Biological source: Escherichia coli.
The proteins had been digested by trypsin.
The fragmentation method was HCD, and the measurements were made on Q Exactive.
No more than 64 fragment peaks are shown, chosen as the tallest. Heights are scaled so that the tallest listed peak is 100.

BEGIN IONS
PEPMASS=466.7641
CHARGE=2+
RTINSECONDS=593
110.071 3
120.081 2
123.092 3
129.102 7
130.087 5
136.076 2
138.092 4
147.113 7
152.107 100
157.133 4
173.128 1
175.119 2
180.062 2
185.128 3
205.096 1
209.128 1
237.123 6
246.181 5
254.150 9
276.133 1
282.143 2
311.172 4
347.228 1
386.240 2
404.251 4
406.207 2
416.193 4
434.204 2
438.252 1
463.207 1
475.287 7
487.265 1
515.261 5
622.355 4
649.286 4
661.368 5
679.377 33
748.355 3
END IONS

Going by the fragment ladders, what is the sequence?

The precursor ion (m/z 466.7641, charge 2+) has a neutral mass of 931.514 Da.

y series, read from the C-terminus, starting from water plus a proton (19.018):
y1 147.113: +128.095 = K
y2 246.181: +99.068 = V
y3 347.228: +101.047 = T
y4 404.251: +57.023 = G
y5 475.287: +71.036 = A
y6 622.355: +147.068 = F
y7 679.377: +57.022 = G
The gap from the last y ion to the whole peptide (MH+) is 253.14, which corresponds to a gap, perhaps P + R

The b series goes from the N-terminus, and its starting value is a proton (1.007):
b2 254.150: +253.143 = a gap, perhaps P + R
b3 311.172: +57.022 = G

Together the steps give (253.143 Da)GFAGTVK, with each open stretch written as its mass.

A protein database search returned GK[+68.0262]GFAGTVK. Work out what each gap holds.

- GK[+68.0262]: calculated 253.143, observed 253.143
Calculated mass 931.513 Da; observed 931.514 Da.

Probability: 0.99
Identified fragments: y1+ at 147.113, y2+ at 246.181, y3+ at 347.228, y4+ at 404.251, y5+ at 475.287, y6+ at 622.355, y7+ at 679.377, y8++ at 438.252, b2+ at 254.150, b3+ at 311.172, y1-H2O+ at 129.102, y1-NH3+ at 130.087, y4-H2O+ at 386.240, y7-H2O+ at 661.368, b2-NH3+ at 237.123, internal-GFA at 276.133, imm(F) at 120.081